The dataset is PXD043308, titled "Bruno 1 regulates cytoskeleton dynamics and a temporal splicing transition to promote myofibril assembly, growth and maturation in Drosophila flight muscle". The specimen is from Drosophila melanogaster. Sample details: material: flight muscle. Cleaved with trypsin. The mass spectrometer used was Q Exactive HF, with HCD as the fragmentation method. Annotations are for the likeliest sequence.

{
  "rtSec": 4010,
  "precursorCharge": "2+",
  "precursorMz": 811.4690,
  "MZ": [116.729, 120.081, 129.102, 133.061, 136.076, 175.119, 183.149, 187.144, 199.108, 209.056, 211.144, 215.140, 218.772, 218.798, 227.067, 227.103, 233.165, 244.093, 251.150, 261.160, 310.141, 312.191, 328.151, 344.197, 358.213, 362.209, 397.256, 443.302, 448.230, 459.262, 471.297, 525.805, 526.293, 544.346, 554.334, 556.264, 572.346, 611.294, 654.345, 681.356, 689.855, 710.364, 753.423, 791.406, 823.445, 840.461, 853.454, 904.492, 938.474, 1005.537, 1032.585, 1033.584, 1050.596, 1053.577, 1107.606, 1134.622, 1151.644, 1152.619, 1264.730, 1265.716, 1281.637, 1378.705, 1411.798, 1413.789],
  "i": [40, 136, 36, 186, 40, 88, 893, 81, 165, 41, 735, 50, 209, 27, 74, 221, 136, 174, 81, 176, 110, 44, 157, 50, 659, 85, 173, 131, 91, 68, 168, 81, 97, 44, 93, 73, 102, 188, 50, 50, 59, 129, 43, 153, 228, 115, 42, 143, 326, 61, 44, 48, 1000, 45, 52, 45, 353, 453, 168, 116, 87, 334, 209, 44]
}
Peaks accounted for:
397.256	y3
526.293	y4
753.423	y6
840.461	y7
1050.596	y9
525.805	y9++
1151.644	y10
1264.730	y11
1411.798	y12
211.144	b2
358.213	b3
471.297	b4
572.346	b5
129.102	y1-H2O
1032.585	y9-H2O
1134.622	y10-NH3
554.334	b5-H2O
183.149	a2
443.302	a4
544.346	a5
187.144	internal LT-CO
199.108	internal TP
215.140	internal LT
233.165	internal IF-CO
251.150	internal HL
261.160	internal IF
312.191	internal LTP
344.197	internal FLT-H2O
362.209	internal FLT
459.262	internal FLTP
654.345	internal PLSNLE
120.081	imm(F)
1033.584	y9-H2O 13C
Sequence: PIFLTPLSNLEHLK
Estimated probability: 0.99
Lower-ranked matches: none found
Elemental formula: C77H124N18O20 | Mass error: -0.3 ppm | Explained intensity: 61% | Bond coverage: 8 of 13 | Organism: Drosophila melanogaster